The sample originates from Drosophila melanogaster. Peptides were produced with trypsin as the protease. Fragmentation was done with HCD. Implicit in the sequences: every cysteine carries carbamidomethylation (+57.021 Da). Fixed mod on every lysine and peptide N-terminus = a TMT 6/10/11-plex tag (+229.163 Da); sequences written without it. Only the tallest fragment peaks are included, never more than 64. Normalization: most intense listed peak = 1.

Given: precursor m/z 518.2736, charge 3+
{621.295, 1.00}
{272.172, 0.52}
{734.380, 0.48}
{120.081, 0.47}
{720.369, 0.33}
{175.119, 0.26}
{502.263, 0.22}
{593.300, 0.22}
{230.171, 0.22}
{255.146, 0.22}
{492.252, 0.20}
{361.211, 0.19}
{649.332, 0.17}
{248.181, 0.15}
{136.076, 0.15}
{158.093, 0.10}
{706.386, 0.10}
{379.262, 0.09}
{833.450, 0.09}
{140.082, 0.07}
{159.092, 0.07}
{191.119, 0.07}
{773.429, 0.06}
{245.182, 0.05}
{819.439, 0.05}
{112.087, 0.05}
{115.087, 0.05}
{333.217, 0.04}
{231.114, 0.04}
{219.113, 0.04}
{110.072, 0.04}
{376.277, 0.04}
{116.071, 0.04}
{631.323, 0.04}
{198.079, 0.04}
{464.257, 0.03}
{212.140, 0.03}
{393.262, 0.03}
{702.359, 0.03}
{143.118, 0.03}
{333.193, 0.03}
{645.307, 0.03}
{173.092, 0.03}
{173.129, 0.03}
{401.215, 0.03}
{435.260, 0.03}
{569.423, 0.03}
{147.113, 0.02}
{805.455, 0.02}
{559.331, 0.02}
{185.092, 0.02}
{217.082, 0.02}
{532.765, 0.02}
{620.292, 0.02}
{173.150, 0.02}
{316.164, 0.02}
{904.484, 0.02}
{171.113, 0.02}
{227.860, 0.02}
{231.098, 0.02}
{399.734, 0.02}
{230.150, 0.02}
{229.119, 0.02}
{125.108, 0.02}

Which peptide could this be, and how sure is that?
MMELVAFTEPR
Conf.: near certain, 99%

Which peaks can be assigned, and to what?
112.087	imm. R-NH3
120.081	imm. F
143.118	internal VA-CO
158.093	y(1)-NH3
171.113	internal VA
175.119	y(1)
191.119	internal AF-CO
219.113	internal AF
230.171	intact tag
231.098	internal TE
255.146	y(2)-NH3
272.172	y(2)
316.164	y(5)-H2O++
333.217	a(1)
361.211	b(1)
401.215	y(3)
464.257	a(2)
492.252	b(2)
502.263	y(4)
593.300	a(3)
621.295	b(3)
631.323	y(5)-H2O
649.332	y(5)
702.359	y(6)-H2O
706.386	a(4)
720.369	y(6)
734.380	b(4)
805.455	a(5)
819.439	y(7)
833.450	b(5)
904.484	b(6)

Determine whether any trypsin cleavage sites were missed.
It has none.